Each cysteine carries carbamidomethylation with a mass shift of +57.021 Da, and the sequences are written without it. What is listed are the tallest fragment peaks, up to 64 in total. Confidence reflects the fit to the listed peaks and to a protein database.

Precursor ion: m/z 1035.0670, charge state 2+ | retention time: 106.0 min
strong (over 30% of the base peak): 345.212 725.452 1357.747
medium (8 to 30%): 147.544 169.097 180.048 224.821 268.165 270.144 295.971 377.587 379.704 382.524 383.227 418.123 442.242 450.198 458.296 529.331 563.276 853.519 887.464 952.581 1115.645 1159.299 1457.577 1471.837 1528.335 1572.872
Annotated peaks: {"345.212": "y3", "458.296": "y4", "529.331": "y5", "725.452": "y7", "853.519": "y8", "952.581": "y9", "1115.645": "y10", "1357.747": "y12", "169.097": "int PA", "268.165": "int PVA", "270.144": "int PAT", "383.227": "int PATL"}
Interpretation: LSEPATLNQYVQPVALPTK, 90%
Modifications: none; Molecular formula: C94H153N23O29; Calculated monoisotopic mass: 2068.1205 Da; Mass error: -0.5 ppm; Matched intensity: 60%; Cleavages seen: 8 of 18; Order not shown by the fragments: L1-L7, N8-Q9, P13-V14, P17-K19

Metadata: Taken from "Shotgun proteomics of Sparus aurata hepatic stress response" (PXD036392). The sample is from Sparus aurata. Conditions of this sample: material: liver; trial: overcrowding; time: 54 days. Proteins were proteolysed with trypsin. Spectra were acquired on Q Exactive.